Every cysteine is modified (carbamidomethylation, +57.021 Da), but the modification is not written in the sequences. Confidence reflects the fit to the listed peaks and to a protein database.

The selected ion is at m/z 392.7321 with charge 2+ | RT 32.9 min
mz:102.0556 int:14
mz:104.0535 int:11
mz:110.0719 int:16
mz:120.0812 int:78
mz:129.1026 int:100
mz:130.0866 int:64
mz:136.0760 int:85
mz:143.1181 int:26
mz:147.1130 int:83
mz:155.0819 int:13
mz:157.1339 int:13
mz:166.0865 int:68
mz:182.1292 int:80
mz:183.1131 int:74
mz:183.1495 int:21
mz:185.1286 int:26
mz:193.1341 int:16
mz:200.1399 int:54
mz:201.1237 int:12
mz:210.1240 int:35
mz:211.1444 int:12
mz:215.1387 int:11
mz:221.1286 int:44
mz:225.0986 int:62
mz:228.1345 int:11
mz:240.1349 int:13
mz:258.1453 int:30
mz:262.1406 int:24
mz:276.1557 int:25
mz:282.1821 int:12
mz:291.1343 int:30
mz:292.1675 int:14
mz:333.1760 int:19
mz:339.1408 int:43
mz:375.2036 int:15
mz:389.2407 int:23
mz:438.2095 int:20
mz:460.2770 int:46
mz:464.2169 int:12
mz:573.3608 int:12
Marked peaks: immonium E at 102.0556, y1-H2O+ at 129.1026, y1-NH3+ at 130.0866, y1+ at 147.1130, y2-H2O+ at 258.1453, y2+ at 276.1557, internal PLA at 282.1821, y3+ at 389.2407, y4+ at 460.2770, y5+ at 573.3608
Interpretation: NPLALEK, very high
Formula: C35H61N9O11 | Calculated monoisotopic mass: 783.4491 Da | Intensity explained: 30% | Bonds covered: 5 of 6 | Protein: Fatty acyl-CoA reductase (anon-WO0140519.58, Q9VG86) | Protein positions: 72-78

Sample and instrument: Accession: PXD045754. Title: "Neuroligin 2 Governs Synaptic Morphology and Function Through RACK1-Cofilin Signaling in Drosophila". Organism of origin: Drosophila melanogaster. Sample conditions: extract: affinity pull-down. Digest: trypsin. Acquired on Q Exactive with HCD.